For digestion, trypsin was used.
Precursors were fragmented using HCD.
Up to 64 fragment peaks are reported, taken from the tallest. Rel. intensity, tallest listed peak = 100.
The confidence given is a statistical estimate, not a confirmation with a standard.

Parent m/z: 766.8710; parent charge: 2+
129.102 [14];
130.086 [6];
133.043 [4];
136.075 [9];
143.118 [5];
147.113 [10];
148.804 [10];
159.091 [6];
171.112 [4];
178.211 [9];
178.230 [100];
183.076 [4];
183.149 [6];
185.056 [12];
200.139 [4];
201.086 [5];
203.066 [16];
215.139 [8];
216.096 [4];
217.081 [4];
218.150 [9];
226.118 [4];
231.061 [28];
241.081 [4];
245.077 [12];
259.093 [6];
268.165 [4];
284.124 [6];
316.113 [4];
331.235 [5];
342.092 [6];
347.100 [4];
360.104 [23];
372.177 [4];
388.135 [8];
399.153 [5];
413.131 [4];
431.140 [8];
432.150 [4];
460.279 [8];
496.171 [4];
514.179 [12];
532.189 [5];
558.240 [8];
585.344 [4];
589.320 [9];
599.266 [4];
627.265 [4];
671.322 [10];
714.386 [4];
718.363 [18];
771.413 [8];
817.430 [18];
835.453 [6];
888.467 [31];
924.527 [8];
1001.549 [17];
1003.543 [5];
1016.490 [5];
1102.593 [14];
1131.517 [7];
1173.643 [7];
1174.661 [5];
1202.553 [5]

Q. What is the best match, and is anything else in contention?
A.
- DDEATLAVEEELAK | confident, 99%

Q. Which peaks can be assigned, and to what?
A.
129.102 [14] y1-H2O;
130.086 [6] y1-NH3;
133.043 [4] none;
136.075 [9] none;
143.118 [5] int. AV-CO;
147.113 [10] y1;
148.804 [10] none;
159.091 [6] none;
171.112 [4] int. AV;
178.211 [9] none;
178.230 [100] none;
183.076 [4] int. EA-H2O;
183.149 [6] none;
185.056 [12] none;
200.139 [4] y2-H2O;
201.086 [5] int. EA;
203.066 [16] a2;
215.139 [8] int. TL;
216.096 [4] none;
217.081 [4] int. DE-CO;
218.150 [9] y2;
226.118 [4] none;
231.061 [28] b2;
241.081 [4] int. EE-H2O;
245.077 [12] int. DE;
259.093 [6] int. EE;
268.165 [4] none;
284.124 [6] none;
316.113 [4] int. DEA;
331.235 [5] y3;
342.092 [6] b3-H2O;
347.100 [4] none;
360.104 [23] b3;
372.177 [4] int. EEL;
388.135 [8] int. EEE;
399.153 [5] none;
413.131 [4] b4-H2O;
431.140 [8] b4;
432.150 [4] none;
460.279 [8] y4;
496.171 [4] none;
514.179 [12] b5-H2O;
532.189 [5] b5;
558.240 [8] none;
585.344 [4] none;
589.320 [9] y5;
599.266 [4] none;
627.265 [4] b6-H2O;
671.322 [10] none;
714.386 [4] none;
718.363 [18] y6;
771.413 [8] none;
817.430 [18] y7;
835.453 [6] none;
888.467 [31] y8;
924.527 [8] none;
1001.549 [17] y9;
1003.543 [5] none;
1016.490 [5] none;
1102.593 [14] y10;
1131.517 [7] none;
1173.643 [7] y11;
1174.661 [5] none;
1202.553 [5] none